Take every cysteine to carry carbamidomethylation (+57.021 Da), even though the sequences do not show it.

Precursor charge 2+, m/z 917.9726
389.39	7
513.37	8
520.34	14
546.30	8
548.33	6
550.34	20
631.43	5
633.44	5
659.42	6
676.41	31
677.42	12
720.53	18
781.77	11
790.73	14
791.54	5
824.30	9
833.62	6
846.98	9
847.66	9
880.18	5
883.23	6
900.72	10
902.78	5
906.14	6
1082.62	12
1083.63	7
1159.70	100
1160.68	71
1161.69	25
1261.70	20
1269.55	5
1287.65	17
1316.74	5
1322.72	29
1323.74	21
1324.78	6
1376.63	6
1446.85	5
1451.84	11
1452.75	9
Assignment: AALQEYPDNLSLMLTR
Posterior probability: 99%
PTMs: none; Chemical formula: C80H131N21O26S; Monoisotopic mass: 1833.9295 Da; Stretches of unproven order: P7-N9, L14-R16
Peaks accounted for: [(389.39, "y(3)"), (520.34, "y(4)"), (633.44, "y(5)"), (720.53, "y(6)"), (833.62, "y(7)"), (1159.70, "y(10)"), (1322.72, "y(11)"), (1451.84, "y(12)"), (790.73, "y(13)^2+"), (846.98, "y(14)^2+"), (513.37, "b(5)"), (676.41, "b(6)"), (1446.85, "b(13)"), (659.42, "b(6)-NH3"), (677.42, "b(6) isotope"), (1160.68, "y(10) isotope"), (1323.74, "y(11) isotope"), (1452.75, "y(12) isotope")]

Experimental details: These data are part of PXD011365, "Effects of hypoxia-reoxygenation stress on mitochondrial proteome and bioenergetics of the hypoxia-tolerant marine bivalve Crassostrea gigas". Sample species: Magallana gigas. Recorded for this sample: material: gill mitochondria; extract: phosphoprotein-enriched mitochondrial proteins. Protease: trypsin. Fragment m/z values are accurate only to about 0.5.